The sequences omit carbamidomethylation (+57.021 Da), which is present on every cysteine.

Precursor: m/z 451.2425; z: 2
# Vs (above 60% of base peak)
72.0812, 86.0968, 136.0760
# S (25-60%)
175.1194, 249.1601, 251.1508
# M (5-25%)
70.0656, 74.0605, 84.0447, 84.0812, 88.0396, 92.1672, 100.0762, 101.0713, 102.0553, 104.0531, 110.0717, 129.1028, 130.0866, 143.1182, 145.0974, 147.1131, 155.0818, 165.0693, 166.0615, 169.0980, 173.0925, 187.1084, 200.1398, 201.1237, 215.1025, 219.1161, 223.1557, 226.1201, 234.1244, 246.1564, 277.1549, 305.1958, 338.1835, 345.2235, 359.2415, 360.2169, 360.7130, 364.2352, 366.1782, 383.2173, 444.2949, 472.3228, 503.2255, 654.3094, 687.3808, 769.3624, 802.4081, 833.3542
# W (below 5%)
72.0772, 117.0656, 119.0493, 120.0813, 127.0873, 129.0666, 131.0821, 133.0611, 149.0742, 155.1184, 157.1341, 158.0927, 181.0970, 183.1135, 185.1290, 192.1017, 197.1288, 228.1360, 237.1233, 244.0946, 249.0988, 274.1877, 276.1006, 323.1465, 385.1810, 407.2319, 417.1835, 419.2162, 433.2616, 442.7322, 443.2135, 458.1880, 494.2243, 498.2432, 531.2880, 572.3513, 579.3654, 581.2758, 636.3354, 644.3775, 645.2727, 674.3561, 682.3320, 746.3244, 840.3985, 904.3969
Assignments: {"V immonium": 72.0812, "y1": 175.1194, "y2": 246.1564, "y6": 687.3808, "y7": 802.4081, "y4": 444.2949, "a2": 187.1084, "Q-NH3 immonium": 84.0447, "Q immonium": 101.0713, "y3": 345.2235, "b2": 215.1025, "D immonium": 88.0396, "y5": 572.3513, "y1-NH3": 158.0927, "parent-NH3^2+": 442.7322, "b4": 458.1880}
Likeliest peptide: VDDQVVAR
P(correct): 99%
Chemical formula: C37H64N12O14; Theoretical neutral mass: 900.4665 Da; Precursor error: +4.4 ppm; Bond coverage: 7 of 7; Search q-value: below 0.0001; Source protein: RasGAP-activating-like protein 1 (Rasal1, Q9Z268); Protein positions: 34-41; Stretches of unproven order: none
Likely also present: YLATASTM(ox)DHAR, 3+, precursor 451.55. Ions: b2 277.1549, y3 383.2173, y4 498.2432, y6 746.3244, y7 833.3542, y8 904.3969

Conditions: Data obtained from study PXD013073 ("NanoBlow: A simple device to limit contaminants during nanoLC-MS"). The sample was taken from Mus musculus. Sample details: material: brain tryptic digest; dose: 100 ng peptide injected. Protease used: trypsin. MS2 spectra: HCD, acquired on Q Exactive.